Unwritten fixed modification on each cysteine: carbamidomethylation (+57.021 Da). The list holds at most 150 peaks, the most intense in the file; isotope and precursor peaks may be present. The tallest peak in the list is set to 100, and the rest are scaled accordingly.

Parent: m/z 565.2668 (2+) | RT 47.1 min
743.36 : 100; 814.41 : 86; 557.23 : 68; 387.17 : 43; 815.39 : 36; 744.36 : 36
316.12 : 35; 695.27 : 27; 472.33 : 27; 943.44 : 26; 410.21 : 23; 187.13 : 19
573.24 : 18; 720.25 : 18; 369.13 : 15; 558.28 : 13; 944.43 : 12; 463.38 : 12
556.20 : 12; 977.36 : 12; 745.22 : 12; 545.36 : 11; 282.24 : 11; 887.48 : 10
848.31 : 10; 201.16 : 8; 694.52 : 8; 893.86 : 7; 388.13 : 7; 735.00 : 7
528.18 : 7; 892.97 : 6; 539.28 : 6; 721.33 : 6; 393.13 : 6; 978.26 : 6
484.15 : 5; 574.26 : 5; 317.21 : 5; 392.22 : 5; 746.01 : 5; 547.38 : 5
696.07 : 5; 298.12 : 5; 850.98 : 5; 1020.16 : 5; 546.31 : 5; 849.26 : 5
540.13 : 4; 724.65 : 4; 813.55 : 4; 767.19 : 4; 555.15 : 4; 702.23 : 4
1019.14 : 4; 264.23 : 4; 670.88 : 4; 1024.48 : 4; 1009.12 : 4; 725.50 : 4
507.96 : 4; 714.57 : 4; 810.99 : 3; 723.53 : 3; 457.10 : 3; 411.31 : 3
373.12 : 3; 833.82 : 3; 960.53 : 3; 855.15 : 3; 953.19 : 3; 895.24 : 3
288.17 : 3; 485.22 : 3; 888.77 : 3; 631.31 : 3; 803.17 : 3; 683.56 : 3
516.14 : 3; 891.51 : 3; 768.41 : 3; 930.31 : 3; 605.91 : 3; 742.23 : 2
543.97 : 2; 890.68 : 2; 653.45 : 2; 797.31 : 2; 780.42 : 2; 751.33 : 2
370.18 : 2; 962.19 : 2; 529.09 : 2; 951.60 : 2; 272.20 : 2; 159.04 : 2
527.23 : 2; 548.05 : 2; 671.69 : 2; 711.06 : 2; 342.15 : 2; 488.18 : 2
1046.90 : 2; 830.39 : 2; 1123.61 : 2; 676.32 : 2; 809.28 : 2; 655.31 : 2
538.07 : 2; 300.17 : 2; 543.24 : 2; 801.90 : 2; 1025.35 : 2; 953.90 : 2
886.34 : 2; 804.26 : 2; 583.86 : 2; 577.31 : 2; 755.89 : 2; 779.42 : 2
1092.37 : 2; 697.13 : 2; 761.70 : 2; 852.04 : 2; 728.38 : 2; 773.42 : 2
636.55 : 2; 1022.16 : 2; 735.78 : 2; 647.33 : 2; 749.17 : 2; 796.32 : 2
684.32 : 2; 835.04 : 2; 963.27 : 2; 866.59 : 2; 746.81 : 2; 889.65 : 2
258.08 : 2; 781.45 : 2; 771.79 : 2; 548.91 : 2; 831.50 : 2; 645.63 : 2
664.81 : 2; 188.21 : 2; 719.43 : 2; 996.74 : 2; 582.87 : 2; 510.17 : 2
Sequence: DAEAWFQEK(+6)
Match probability: 0.99
PTMs: a heavy SILAC label on K9; Elemental formula: C45[13C]6H70N12O17; Calculated mass: 1128.5183 Da; Precursor error: +0.6 ppm; Share of listed intensity explained: 65%; Bonds covered: 7 of 8; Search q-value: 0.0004
Peak assignments: y5 = 743.36 | y6 = 814.41 | y4 = 557.23 | b4 = 387.17 | y6 isotope = 815.39 | y5 isotope = 744.36 | b3 = 316.12 | y7++ = 472.33 | y7 = 943.44 | y3 = 410.21 | b2 = 187.13 | b5 = 573.24 | b6 = 720.25 | b4-H2O = 369.13 | y4 isotope = 558.28 | y7 isotope = 944.43 | y7-H2O++ = 463.38 | parent-H2O++ = 556.20 | b8 = 977.36 | y2 = 282.24 | b7 = 848.31 | b4 isotope = 388.13 | y4-H2O = 539.28 | b6 isotope = 721.33 | b8 isotope = 978.26 | b5 isotope = 574.26 | y3-H2O = 392.22 | b3-H2O = 298.12 | b7 isotope = 849.26 | b6-H2O = 702.23 | y3 isotope = 411.31 | a3 = 288.17 | b4-H2O isotope = 370.18 | b7-H2O = 830.39

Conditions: Taxonomy: Mus musculus. Experimental condition: treatment: pulsed SILAC heavy lysine diet. Proteins were digested with trypsin. Fragmentation was done with CID. MS2 resolution: low (0.5 m/z tolerance).